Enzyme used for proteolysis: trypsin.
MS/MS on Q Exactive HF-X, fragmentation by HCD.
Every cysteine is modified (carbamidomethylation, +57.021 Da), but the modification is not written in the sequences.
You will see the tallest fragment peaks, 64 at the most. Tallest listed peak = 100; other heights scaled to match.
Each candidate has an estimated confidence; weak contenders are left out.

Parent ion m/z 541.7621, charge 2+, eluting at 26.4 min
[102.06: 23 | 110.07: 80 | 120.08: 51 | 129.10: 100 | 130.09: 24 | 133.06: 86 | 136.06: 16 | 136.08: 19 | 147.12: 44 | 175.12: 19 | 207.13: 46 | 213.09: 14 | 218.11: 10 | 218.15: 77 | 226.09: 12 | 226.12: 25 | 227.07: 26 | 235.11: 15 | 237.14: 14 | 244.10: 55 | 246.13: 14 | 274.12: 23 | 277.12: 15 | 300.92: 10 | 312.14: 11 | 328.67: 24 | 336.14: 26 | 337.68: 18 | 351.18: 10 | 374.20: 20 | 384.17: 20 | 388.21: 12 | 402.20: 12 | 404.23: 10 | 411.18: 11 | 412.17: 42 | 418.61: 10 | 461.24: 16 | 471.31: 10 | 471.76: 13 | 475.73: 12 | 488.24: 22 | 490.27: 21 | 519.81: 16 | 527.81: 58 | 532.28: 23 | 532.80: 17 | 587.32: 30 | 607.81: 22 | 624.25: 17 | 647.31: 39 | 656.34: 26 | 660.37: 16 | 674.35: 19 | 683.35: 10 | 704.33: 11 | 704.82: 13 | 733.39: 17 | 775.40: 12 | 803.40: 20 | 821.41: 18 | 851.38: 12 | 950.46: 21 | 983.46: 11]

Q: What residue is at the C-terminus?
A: The residue is asparagine (N).

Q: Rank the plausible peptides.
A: VHHNVSFEN
Estimated confidence: 99%

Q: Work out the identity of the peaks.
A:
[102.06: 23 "imm E" | 110.07: 80 "imm H" | 120.08: 51 "imm F" | 129.10: 100 "n/a" | 130.09: 24 "n/a" | 133.06: 86 "y1" | 136.06: 16 "n/a" | 136.08: 19 "n/a" | 147.12: 44 "n/a" | 175.12: 19 "n/a" | 207.13: 46 "n/a" | 213.09: 14 "n/a" | 218.11: 10 "n/a" | 218.15: 77 "n/a" | 226.09: 12 "n/a" | 226.12: 25 "n/a" | 227.07: 26 "n/a" | 235.11: 15 "n/a" | 237.14: 14 "b2" | 244.10: 55 "y2-H2O" | 246.13: 14 "n/a" | 274.12: 23 "n/a" | 277.12: 15 "n/a" | 300.92: 10 "n/a" | 312.14: 11 "n/a" | 328.67: 24 "b6-H2O++" | 336.14: 26 "n/a" | 337.68: 18 "b6++" | 351.18: 10 "internal HNV" | 374.20: 20 "b3" | 384.17: 20 "n/a" | 388.21: 12 "n/a" | 402.20: 12 "b7-H2O++" | 404.23: 10 "n/a" | 411.18: 11 "n/a" | 412.17: 42 "n/a" | 418.61: 10 "n/a" | 461.24: 16 "n/a" | 471.31: 10 "n/a" | 471.76: 13 "n/a" | 475.73: 12 "b8++" | 488.24: 22 "b4" | 490.27: 21 "n/a" | 519.81: 16 "n/a" | 527.81: 58 "n/a" | 532.28: 23 "n/a" | 532.80: 17 "n/a" | 587.32: 30 "b5" | 607.81: 22 "n/a" | 624.25: 17 "n/a" | 647.31: 39 "n/a" | 656.34: 26 "b6-H2O" | 660.37: 16 "n/a" | 674.35: 19 "b6" | 683.35: 10 "n/a" | 704.33: 11 "n/a" | 704.82: 13 "n/a" | 733.39: 17 "n/a" | 775.40: 12 "n/a" | 803.40: 20 "b7-H2O" | 821.41: 18 "b7" | 851.38: 12 "n/a" | 950.46: 21 "b8" | 983.46: 11 "n/a"]

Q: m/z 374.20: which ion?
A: At m/z 374.20 the ion is b3, which denotes the first 3 residues (VHH), charge 1+.

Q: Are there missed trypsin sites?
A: No site was missed.

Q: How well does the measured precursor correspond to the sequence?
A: We calculate m/z 541.7543, so the error is +14.3 ppm.